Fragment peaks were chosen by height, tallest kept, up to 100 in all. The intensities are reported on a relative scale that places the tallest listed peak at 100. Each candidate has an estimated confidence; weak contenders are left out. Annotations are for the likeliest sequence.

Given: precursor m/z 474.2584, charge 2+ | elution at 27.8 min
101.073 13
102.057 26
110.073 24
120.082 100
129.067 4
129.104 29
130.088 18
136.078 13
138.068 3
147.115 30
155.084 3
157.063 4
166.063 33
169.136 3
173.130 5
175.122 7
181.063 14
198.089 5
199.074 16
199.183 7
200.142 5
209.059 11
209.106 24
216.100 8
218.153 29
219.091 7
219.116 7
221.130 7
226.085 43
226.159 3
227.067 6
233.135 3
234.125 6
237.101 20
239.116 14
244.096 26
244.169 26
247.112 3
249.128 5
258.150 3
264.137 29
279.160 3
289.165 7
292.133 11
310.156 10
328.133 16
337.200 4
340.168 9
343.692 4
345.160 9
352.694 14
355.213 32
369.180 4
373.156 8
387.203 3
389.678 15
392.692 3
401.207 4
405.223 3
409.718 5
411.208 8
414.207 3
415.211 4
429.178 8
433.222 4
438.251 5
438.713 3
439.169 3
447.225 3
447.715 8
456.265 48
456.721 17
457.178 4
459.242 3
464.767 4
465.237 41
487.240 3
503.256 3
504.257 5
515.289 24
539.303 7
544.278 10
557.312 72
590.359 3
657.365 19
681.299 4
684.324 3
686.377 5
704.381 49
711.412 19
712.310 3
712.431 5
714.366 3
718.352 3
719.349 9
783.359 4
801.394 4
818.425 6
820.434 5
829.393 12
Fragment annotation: 147.115: y1 +K, 515.289: y5, 258.150: y5(2+), 711.412: y7 +PV, 166.063: b1 +[Formyl]-H, 237.101: b2 +A, 433.222: b4 +PV, 801.394: b8, 129.104: y1-18, 130.088: y1-17, 401.207: y4-17, 219.091: b2-18, 415.211: b4-18, 138.068: a1, 209.106: a2, 369.180: internal PAAE, 102.057: Imm-E, 110.073: Imm-H
Leading candidate: [Formyl]-HAPVPAAEK - leaning; else [Formyl]-HAPVPAEAK - doubtful
These differ by one swap of neighbours.

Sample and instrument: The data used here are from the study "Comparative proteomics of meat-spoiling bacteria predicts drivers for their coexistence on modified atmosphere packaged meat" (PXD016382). Sample details: material: bacterial cells; medium: meat simulation medium; time: exponential growth phase. Proteins were digested with trypsin. Mass spectrometer: Q Exactive HF-X. Fragmentation method: HCD.